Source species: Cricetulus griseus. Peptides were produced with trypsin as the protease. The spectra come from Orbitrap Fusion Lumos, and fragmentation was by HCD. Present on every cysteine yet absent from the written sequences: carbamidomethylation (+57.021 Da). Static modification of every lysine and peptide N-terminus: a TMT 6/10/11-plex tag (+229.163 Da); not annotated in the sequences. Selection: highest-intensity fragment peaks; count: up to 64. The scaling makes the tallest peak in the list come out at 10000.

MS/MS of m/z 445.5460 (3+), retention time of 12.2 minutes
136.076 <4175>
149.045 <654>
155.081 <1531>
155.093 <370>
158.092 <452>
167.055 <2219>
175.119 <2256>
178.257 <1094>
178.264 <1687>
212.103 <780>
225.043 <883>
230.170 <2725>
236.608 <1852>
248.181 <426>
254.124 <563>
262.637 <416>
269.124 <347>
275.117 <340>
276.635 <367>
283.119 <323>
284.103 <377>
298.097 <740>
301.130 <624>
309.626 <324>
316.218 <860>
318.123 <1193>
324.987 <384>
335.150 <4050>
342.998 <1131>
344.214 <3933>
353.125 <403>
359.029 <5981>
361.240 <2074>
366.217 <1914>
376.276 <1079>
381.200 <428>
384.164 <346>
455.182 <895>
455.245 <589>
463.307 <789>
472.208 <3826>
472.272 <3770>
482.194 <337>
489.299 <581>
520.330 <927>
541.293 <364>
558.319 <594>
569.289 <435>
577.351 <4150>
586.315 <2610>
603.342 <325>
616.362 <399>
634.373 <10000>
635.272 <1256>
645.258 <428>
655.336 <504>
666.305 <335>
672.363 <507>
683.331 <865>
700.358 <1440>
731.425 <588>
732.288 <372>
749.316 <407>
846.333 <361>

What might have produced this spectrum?
NQNNYHCR - firm

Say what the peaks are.
175.12 (y1), 335.15 (y2), 472.21 (y3), 236.61 (y3++), 635.27 (y4), 749.32 (y5), 344.21 (b1), 472.27 (b2), 586.32 (b3), 700.36 (b4), 158.09 (y1-NH3), 318.12 (y2-NH3), 455.18 (y3-NH3), 309.63 (y4-NH3++), 732.29 (y5-NH3), 846.33 (y6-NH3), 455.25 (b2-NH3), 569.29 (b3-NH3), 683.33 (b4-NH3), 316.22 (a1), 558.32 (a3), 672.36 (a4), 298.10 (int. HC), 301.13 (int. YH), 136.08 (immonium Y), 230.17 (whole tag)

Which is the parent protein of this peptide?
Sialidase-1 (Neu1, B8Y440), residues 276 to 283 (other genes whose proteins hold it: 1).